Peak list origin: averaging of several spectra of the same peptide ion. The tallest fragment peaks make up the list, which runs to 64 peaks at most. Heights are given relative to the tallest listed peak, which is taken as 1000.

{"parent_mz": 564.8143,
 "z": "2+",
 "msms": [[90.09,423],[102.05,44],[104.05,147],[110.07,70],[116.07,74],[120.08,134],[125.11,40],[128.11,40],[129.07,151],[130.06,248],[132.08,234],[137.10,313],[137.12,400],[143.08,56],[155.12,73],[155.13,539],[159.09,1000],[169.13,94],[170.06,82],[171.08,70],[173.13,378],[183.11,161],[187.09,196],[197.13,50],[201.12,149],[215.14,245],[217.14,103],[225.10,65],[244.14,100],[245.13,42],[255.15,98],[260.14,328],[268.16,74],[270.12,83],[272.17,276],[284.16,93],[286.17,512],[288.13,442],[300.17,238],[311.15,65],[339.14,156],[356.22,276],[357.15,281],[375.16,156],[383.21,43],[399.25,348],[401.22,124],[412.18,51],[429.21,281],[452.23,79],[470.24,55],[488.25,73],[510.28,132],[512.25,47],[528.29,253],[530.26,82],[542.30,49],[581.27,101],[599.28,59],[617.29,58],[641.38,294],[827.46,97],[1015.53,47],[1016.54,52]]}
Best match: ISTWLELMK(+8), probability 0.99
Modified residues: a heavy SILAC label on K9; Chemical formula: C46[13C]6H85N9[15N]2O14S; Intensity explained: 55%; Cleavages seen: 8 of 8; Protein: DNA-binding protein StpA (stpA, P0ACG1); Location: 58-66
What each peak is:
mz,ion
102.05,imm(E)
104.05,imm(M)
137.12,y1-H2O
155.13,y1
159.09,imm(W)
173.13,a2
183.11,b2-H2O
201.12,b2
268.16,y2-H2O
284.16,b3-H2O
286.17,y2
356.22,int LEL
357.15,int STW-H2O
375.16,int STW
383.21,int TWL-H2O
399.25,y3
401.22,int TWL
429.21,int WLE
470.24,b4-H2O
488.25,b4
510.28,y4-H2O
528.29,y4
530.26,int TWLE
542.30,int WLEL
641.38,y5
827.46,y6
1015.53,y8
1016.54,y8 isotope

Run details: Taxonomy: Escherichia coli. The technique used to fragment the peptides was HCD.